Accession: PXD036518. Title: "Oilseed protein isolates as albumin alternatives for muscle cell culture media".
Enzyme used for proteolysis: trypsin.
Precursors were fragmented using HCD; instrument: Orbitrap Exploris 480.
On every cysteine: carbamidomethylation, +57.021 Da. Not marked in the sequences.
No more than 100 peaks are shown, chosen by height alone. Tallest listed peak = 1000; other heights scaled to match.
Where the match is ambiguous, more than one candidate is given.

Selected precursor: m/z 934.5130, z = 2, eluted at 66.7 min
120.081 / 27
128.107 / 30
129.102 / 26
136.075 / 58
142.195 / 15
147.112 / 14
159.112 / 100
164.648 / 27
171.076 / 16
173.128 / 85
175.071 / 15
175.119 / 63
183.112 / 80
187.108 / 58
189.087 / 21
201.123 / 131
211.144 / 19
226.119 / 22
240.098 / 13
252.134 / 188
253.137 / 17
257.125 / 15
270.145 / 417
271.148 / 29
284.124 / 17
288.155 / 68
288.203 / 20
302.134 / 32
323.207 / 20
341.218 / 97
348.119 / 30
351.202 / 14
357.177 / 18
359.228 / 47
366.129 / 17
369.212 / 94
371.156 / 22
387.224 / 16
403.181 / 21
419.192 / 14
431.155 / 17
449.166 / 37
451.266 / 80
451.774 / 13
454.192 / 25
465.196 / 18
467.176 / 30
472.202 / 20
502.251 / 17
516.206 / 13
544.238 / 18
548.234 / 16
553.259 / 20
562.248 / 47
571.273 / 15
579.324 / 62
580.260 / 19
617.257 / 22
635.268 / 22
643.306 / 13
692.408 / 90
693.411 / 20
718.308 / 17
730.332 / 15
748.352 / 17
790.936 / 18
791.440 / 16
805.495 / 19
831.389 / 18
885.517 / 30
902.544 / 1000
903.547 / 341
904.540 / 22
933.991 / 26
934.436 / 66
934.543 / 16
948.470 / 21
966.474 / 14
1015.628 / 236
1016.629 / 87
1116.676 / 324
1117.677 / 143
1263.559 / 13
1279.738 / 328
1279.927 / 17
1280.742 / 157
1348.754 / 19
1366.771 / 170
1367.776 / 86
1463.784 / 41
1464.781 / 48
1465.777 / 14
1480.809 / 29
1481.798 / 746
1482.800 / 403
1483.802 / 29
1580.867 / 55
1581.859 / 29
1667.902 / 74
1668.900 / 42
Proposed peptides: {"VTSVN[Deamidated]SYTLPILQYIR": "99%"}
Chemical formula: C86H138N20O26
Calculated monoisotopic mass: 1867.0091 Da
Precursor error: +1.2 ppm
Explained intensity: 84%
Bonds covered: 14 of 15
Assigned peaks:
136.075  immonium Y
159.112  internal SV-CO
171.076  internal TS-H2O
173.128  a2+
175.119  y1+
183.112  b2-H2O+
187.108  internal SV
189.087  internal TS
201.123  b2+
211.144  internal LP
270.145  b3-H2O+
271.148  b3-H2O+ 13C
284.124  internal SVN[Deamidated]-H2O
288.155  b3+
288.203  y2+
302.134  internal SVN[Deamidated]
348.119  internal N[Deamidated]SY-H2O
359.228  a4+
366.129  internal N[Deamidated]SY
369.212  b4-H2O+
387.224  b4+
403.181  internal TSVN[Deamidated]
451.266  y3+
465.196  internal VN[Deamidated]SY
467.176  internal N[Deamidated]SYT
502.251  b5+
571.273  b6-H2O+
579.324  y4+
692.408  y5+
693.411  y5+ 13C
790.936  y13++
791.440  y13++ 13C
805.495  y6+
885.517  y7-NH3+
902.544  y7+
903.547  y7+ 13C
948.470  b9-H2O+
966.474  b9+
1015.628  y8+
1016.629  y8+ 13C
1116.676  y9+
1117.677  y9+ 13C
1279.738  y10+
1280.742  y10+ 13C
1348.754  y11-H2O+
1366.771  y11+
1367.776  y11+ 13C
1463.784  y12-H2O+
1464.781  y12-NH3+
1465.777  y12-NH3+ 13C
1481.798  y12+
1482.800  y12+ 13C
1483.802  y12+ 13C2
1580.867  y13+
1581.859  y13+ 13C
1667.902  y14+
1668.900  y14+ 13C